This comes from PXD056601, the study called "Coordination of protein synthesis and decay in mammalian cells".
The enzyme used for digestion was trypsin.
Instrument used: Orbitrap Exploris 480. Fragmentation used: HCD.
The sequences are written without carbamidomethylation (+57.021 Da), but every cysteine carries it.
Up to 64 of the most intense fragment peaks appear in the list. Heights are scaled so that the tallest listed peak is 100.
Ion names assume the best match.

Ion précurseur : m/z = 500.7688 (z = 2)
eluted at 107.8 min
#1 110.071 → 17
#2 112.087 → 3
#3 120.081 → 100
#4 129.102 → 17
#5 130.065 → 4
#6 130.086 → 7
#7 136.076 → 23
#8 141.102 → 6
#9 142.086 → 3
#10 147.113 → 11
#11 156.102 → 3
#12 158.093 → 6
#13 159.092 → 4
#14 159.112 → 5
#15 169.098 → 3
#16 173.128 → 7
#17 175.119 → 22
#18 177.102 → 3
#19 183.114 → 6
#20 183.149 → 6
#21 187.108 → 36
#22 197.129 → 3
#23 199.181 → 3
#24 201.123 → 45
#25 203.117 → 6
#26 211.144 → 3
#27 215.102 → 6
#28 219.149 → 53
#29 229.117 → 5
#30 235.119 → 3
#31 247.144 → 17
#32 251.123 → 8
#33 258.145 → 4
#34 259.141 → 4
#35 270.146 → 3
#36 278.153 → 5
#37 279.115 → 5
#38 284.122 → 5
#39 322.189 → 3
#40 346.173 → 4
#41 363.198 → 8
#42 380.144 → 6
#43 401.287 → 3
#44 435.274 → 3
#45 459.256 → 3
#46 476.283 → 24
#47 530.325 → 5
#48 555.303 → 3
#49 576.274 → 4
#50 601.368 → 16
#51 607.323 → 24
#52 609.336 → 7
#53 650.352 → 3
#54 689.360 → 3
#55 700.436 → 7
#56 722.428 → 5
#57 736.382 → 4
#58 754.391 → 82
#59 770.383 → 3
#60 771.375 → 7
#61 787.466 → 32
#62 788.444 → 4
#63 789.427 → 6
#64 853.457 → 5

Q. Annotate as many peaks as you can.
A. 120.081 -> Imm-F, 754.391 -> y6, 219.149 -> a2, 201.123 -> int(LS), 476.283 -> y4, 607.323 -> y5, 175.119 -> y1, 247.144 -> b2, 251.123 -> int(FM-CO), 363.198 -> y3, 173.128 -> int(LS-CO), 158.093 -> y1-NH3, 183.114 -> int(LS-H2O), 853.457 -> y7, 279.115 -> int(FM), 259.141 -> y2-NH3, 346.173 -> y3-NH3, 736.382 -> y6-H2O, 459.256 -> y4-NH3, 112.087 -> Imm-R-NH3

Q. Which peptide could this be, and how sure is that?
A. FVFMLSTR - near certain

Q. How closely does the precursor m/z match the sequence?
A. From the calculated m/z, 500.7679, an error of +1.9 ppm follows.

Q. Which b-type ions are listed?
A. b2.

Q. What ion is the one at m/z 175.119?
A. The identity of the m/z 175.119 peak is y1: the last residue (R), charge 1+.